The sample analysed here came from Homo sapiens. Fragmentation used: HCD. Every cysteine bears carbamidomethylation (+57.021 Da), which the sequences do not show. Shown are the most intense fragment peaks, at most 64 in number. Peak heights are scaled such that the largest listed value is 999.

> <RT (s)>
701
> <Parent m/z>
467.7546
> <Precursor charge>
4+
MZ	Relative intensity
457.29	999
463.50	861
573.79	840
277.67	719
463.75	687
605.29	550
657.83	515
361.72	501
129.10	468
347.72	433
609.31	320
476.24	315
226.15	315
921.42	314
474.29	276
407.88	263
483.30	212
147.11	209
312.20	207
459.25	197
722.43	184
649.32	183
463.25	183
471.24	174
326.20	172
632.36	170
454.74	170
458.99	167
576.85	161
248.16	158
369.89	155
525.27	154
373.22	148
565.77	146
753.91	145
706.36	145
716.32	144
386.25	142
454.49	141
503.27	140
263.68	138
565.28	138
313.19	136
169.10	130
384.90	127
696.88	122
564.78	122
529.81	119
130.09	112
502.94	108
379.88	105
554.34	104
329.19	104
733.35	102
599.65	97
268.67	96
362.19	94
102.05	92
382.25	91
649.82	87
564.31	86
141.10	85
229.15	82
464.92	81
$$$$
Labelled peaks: 147.11 [y1], 248.16 [y2], 476.24 [y4], 605.29 [y5], 733.35 [y6], 921.42 [y8], 525.27 [y9 2+], 573.79 [y10 2+], 609.31 [y11 2+], 657.83 [y12 2+], 706.36 [y13 2+], 471.24 [y13 3+], 599.65 [y16 3+], 329.19 [b3], 457.29 [b4], 229.15 [b4 2+], 554.34 [b5], 277.67 [b5 2+], 326.20 [b6 2+], 722.43 [b7], 361.72 [b7 2+], 474.29 [b9 2+], 632.36 [b12 2+], 696.88 [b13 2+], 464.92 [b13 3+], 753.91 [b14 2+], 502.94 [b14 3+], 129.10 [y1-H2O], 130.09 [y1-NH3], 716.32 [y6-NH3], 565.28 [y10-NH3 2+], 649.32 [y12-NH3 2+], 268.67 [b5-H2O 2+], 463.25 [parent-H2O 4+], 463.50 [parent-NH3 4+], 141.10 [internal PA-CO], 169.10 [internal PA], 226.15 [internal KP], 382.25 [internal RKP], 386.25 [internal TRK], 483.30 [internal TRKP], 102.05 [immonium E], 463.75 [parent-NH3 4+ isotope], 503.27 [b14 3+ isotope], 565.77 [y10-NH3 2+ isotope]
Candidates, best first: {"ATRKPPAPKSTQENNTK": 0.99}
Modifications: none | Chemical formula: C78H134N26O27 | Calculated monoisotopic mass: 1866.9912 Da | Error: -1.0 ppm | Bond coverage: 14 of 16 | From protein: Nucleolysin TIAR (TIAL1, Q01085) | Order taken from the database: T2-R3, S10-T11